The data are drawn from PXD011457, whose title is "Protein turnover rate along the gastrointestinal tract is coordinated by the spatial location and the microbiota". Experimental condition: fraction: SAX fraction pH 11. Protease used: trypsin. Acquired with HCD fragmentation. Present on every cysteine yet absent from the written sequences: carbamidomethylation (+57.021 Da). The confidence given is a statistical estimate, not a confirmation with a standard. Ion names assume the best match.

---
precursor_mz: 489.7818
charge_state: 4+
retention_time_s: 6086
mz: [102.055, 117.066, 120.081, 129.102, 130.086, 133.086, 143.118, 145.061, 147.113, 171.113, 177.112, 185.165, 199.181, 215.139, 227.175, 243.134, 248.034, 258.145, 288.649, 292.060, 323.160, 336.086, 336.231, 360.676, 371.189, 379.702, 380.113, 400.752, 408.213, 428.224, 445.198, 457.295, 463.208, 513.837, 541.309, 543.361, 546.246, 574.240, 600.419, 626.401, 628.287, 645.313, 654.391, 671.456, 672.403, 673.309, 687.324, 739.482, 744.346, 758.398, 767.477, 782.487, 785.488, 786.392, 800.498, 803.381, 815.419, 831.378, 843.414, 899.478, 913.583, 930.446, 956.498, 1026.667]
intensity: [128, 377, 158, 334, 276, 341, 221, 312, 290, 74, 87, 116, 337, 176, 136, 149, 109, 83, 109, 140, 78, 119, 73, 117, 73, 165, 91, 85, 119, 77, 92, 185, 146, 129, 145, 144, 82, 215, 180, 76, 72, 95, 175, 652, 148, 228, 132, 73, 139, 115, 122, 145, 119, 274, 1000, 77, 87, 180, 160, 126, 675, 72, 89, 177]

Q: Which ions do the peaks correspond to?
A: 147.113 -> y1 +K | 600.419 -> y5 | 671.456 -> y6 +A | 336.231 -> y6++ | 800.498 -> y7 +E | 400.752 -> y7++ | 913.583 -> y8 +L | 457.295 -> y8++ | 1026.667 -> y9 +L | 513.837 -> y9++ | 145.061 -> b2 +SG | 258.145 -> b3 +L | 831.378 -> b7 | 930.446 -> b8 +V | 129.102 -> y1-H2O | 130.086 -> y1-NH3 | 782.487 -> y7-H2O | 117.066 -> a2 | 803.381 -> a7 | 143.118 -> int(GL-CO) | 171.113 -> int(GL) | 199.181 -> int(LL-CO) | 215.139 -> int(LE-CO) | 227.175 -> int(LL) | 243.134 -> int(LE) | 428.224 -> int(EAAR) | 445.198 -> int(RCQ) | 574.240 -> int(ERCQ) | 102.055 -> imm. E

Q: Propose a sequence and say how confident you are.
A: SGLERCQVLLEAARIIK
Confidence: 99%
Lower-ranked matches: none